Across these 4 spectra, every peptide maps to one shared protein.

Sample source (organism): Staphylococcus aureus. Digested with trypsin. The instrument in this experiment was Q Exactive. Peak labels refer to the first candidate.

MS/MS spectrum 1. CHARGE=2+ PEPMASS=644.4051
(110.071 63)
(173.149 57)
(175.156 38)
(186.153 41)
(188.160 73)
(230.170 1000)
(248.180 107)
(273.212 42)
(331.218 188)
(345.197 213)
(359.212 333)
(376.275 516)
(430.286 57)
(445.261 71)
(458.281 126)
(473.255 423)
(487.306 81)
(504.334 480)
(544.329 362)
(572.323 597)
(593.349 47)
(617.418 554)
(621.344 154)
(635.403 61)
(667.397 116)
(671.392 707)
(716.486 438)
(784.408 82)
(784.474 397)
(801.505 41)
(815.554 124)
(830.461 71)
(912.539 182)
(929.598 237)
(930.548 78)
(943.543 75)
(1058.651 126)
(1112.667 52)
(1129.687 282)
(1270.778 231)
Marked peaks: 376.275 = y1, 504.334 = y2, 617.418 = y3, 716.486 = y4, 815.554 = y5, 929.598 = y6, 359.212 = b1, 473.255 = b2, 572.323 = b3, 671.392 = b4, 784.474 = b5, 912.539 = b6, 487.306 = y2-NH3, 331.218 = a1, 445.261 = a2, 544.329 = a3, 635.403 = prec-H2O^2, 230.170 = cleaved tag
Peptide call: (tmt)-ENVVLQK(tmt) (confidence 99%)

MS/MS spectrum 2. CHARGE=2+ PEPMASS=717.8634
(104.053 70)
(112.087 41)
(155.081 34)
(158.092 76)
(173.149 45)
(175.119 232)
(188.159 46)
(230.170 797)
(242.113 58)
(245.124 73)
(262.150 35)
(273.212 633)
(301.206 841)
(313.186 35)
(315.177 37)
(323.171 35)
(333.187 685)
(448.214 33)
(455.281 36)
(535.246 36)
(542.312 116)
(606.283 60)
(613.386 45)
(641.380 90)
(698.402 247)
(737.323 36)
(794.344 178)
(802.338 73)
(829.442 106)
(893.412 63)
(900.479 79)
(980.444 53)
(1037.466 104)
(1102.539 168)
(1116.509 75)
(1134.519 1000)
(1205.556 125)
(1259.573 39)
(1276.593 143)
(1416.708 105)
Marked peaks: 175.119 = y1, 262.150 = y2, 333.187 = y3, 448.214 = y4, 535.246 = y5, 606.283 = y6, 737.323 = y7, 794.344 = y8, 893.412 = y9, 980.444 = y10, 1037.466 = y11, 1134.519 = y12, 301.206 = b1, 455.281 = b3, 542.312 = b4, 641.380 = b5, 698.402 = b6, 829.442 = b7, 900.479 = b8, 1102.539 = b10, 158.092 = y1-NH3, 245.124 = y2-NH3, 315.177 = y3-H2O, 1116.509 = y12-H2O, 273.212 = a1, 613.386 = a5, 155.081 = int. PG, 242.113 = int. PGS, 104.053 = immonium M, 112.087 = immonium R-NH3, 230.170 = cleaved tag
Peptide call: (tmt)-APGSVGMASDASR (confidence 99%)

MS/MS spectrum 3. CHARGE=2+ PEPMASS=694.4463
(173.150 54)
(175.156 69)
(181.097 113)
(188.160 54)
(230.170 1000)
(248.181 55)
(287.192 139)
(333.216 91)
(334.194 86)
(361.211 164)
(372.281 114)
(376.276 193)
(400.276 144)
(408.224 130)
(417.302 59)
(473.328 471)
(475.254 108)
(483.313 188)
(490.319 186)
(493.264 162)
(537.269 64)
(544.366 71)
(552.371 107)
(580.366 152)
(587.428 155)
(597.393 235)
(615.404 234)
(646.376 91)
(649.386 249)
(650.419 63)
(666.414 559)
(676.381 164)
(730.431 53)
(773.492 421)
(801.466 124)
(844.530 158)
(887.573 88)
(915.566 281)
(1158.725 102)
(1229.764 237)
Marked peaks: 376.276 = y1, 473.328 = y2, 544.366 = y3, 615.404 = y4, 730.431 = y5, 801.466 = y6, 587.428 = b1, 773.492 = b3, 844.530 = b4, 915.566 = b5, 597.393 = y4-H2O, 887.573 = a5, 230.170 = cleaved tag
Peptide call: (tmt)-K(tmt)ADAAPK(tmt) (confidence 99%)

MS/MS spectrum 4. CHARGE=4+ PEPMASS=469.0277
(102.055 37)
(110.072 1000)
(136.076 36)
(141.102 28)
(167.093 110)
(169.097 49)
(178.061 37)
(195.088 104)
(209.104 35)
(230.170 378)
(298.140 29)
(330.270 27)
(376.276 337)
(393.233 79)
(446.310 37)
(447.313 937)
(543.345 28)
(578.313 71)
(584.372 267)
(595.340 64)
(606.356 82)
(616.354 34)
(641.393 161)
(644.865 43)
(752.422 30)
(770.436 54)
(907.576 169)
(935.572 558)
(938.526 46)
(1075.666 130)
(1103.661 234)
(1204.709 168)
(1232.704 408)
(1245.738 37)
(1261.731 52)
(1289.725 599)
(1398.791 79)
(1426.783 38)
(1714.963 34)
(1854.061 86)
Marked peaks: 376.276 = y1, 447.313 = y2, 584.372 = y3, 641.393 = y4, 770.436 = y5, 938.526 = y7, 393.233 = b1, 578.313 = b3, 935.572 = b4, 1103.661 = b6, 1232.704 = b7, 1289.725 = b8, 1426.783 = b9, 752.422 = y5-H2O, 907.576 = a4, 1075.666 = a6, 1204.709 = a7, 1261.731 = a8, 1398.791 = a9, 141.102 = int. PA-CO, 167.093 = int. GH-CO, 169.097 = int. PA, 195.088 = int. GH, 209.104 = int. HA, 298.140 = int. PAE, 543.345 = int. ANK(tmt), 102.055 = immonium E, 110.072 = immonium H, 136.076 = immonium Y, 230.170 = cleaved tag
Peptide call: (tmt)-YANK(tmt)PAEGHAK(tmt) (confidence 99%)

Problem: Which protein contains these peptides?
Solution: Large ribosomal subunit protein uL3 (rplC, P60448).

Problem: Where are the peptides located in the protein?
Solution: ENVVLQK (32-38), YANKPAEGHAK (68-78), KADAAPK (79-85), APGSVGMASDASR (150-162).

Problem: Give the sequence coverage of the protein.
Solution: Together they cover 38 out of 220 residues (17%).